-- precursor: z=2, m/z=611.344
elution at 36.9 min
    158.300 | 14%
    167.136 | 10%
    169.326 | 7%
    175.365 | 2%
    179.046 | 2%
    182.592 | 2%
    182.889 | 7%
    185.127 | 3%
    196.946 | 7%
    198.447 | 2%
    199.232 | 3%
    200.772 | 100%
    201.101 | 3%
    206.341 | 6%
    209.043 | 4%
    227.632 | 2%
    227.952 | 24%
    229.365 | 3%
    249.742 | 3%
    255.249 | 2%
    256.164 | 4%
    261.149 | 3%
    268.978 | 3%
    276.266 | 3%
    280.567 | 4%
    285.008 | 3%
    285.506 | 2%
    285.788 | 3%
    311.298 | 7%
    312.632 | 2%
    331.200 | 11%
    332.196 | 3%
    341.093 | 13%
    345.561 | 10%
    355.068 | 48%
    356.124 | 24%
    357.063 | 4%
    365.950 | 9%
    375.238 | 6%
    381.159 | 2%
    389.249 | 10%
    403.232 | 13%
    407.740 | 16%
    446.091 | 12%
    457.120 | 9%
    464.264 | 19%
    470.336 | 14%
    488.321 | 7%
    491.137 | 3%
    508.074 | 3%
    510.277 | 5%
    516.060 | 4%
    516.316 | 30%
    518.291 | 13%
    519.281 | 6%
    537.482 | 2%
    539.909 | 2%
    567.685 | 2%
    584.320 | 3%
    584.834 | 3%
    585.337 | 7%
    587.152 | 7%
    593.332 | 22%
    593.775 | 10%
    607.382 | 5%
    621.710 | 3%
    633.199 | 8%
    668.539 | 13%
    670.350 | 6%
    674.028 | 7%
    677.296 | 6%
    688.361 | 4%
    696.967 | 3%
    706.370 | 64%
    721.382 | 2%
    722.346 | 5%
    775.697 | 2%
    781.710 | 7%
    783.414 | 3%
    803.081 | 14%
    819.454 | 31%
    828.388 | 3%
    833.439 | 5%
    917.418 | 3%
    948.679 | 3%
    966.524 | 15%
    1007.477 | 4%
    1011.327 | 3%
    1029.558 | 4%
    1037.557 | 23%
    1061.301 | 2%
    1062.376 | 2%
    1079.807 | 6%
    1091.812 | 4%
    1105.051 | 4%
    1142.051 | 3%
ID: AIAFLSTETIR
Reliability: 99%
Molecular formula: C55H92N14O17; Theoretical neutral mass: 1220.6765 Da; Intensity explained: 29%; Cleavages seen: 6 of 10; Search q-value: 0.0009; Protein match: Superoxide dismutase [Cu-Zn] (ea4, Q4JHW1); Residues: 26-36; Protein's organism: Bombyx mori; Neutral mass: 1220.673 Da
Peak assignments: 185.127 -> b2, 256.164 -> b3, 332.196 -> int. IAF, 375.238 -> a4, 389.249 -> y3, 403.232 -> b4, 488.321 -> a5, 510.277 -> y9-H2O++, 516.316 -> b5, 518.291 -> y4, 519.281 -> y9++, 585.337 -> b6-H2O, 688.361 -> y6-H2O, 706.370 -> y6, 819.454 -> y7, 833.439 -> b8, 966.524 -> y8, 1029.558 -> b10-H2O, 1037.557 -> y9

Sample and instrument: The biological material was derived from Bombyx mori. Proteins were proteolysed with trypsin. These spectra were measured on LTQ Orbitrap.